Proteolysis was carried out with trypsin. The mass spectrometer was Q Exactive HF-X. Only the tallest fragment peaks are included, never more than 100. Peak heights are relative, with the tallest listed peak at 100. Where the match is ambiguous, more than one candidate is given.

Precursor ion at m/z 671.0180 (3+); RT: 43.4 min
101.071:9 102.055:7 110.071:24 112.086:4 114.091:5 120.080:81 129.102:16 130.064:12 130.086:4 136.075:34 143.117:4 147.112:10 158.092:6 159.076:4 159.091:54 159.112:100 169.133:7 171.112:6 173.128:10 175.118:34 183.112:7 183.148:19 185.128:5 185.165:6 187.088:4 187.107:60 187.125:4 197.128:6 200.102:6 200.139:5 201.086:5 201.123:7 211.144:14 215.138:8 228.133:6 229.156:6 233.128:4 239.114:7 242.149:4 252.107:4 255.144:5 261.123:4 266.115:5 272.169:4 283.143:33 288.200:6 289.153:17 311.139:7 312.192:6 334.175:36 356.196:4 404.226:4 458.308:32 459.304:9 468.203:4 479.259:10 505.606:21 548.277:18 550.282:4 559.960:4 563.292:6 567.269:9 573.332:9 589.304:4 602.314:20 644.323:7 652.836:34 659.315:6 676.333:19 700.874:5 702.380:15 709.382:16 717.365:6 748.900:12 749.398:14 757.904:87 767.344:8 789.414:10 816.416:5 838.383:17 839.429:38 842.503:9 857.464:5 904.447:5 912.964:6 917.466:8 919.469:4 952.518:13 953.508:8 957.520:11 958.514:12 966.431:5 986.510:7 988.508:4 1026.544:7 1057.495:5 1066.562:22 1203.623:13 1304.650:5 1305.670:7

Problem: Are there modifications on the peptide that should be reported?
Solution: None to report.

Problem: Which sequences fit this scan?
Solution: SVFYPLTHNLHEDGILR
Reliability: secure, 99%

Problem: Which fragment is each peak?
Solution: 175.118: y1, 288.200: y2, 458.308: y4, 573.332: y5, 702.380: y6, 839.429: y7, 952.518: y8, 1066.562: y9, 1203.623: y10, 602.314: y10^2, 652.836: y11^2, 709.382: y12^2, 757.904: y13^2, 559.960: y14^3, 912.964: y15^2, 187.107: b2, 334.175: b3, 158.092: y1-NH3, 644.323: y11-NH3^2, 700.874: y12-NH3^2, 748.900: y13-H2O^2, 749.398: y13-NH3^2, 904.447: y15-NH3^2, 953.508: y16-H2O^2, 159.112: a2, 143.117: int. GI-CO, 171.112: int. GI, 183.148: int. PL-CO, 197.128: int. LT-H2O, 200.139: int. NL-CO, 211.144: int. PL, 215.138: int. LT, 228.133: int. NL, 233.128: int. YP-CO, 239.114: int. TH, 252.107: int. HN, 261.123: int. YP, 283.143: int. FY-CO, 311.139: int. FY, 312.192: int. PLT, 563.292: int. PLTHN, 102.055: imm E, 110.071: imm H, 112.086: imm R-NH3, 120.080: imm F, 136.075: imm Y